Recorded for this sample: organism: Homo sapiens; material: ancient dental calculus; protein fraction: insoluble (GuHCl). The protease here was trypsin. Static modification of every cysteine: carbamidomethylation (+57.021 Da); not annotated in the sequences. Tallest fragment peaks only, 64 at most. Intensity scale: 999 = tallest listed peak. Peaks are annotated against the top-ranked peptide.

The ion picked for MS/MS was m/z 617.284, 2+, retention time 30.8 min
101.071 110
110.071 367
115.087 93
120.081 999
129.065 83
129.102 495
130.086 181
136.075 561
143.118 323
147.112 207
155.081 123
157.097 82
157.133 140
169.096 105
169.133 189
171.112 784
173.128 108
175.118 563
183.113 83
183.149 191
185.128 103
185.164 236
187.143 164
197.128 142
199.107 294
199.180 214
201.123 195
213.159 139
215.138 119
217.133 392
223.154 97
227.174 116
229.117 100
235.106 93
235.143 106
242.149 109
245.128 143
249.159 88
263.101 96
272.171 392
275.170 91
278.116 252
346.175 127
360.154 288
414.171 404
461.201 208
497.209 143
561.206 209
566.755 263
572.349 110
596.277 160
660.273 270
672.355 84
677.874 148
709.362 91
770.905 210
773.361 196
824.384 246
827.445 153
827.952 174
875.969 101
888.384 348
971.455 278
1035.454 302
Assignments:
  110.071 imm H
  120.081 imm F
  171.112 a2
  199.107 b2
  346.175 b3
  360.154 int PFD
  414.171 y5
  461.201 b4
  497.209 y6-CH4SO
  561.206 y6
  566.755 y11++
  596.277 y7-CH4SO
  660.273 y7
  709.362 y8-CH4SO
  773.361 y8
  824.384 y9-CH4SO
  888.384 y9
  971.455 y10-CH4SO
  1035.454 y10
Candidates, best first:
1) TPFDLVM(ox)HGGSG	0.99
Modifications: oxidation on M7
Formula: C53H80N14O18S
Bond coverage: 7 of 11
Observed mass: 1232.553 Da
Specificity: one end was not made by the enzyme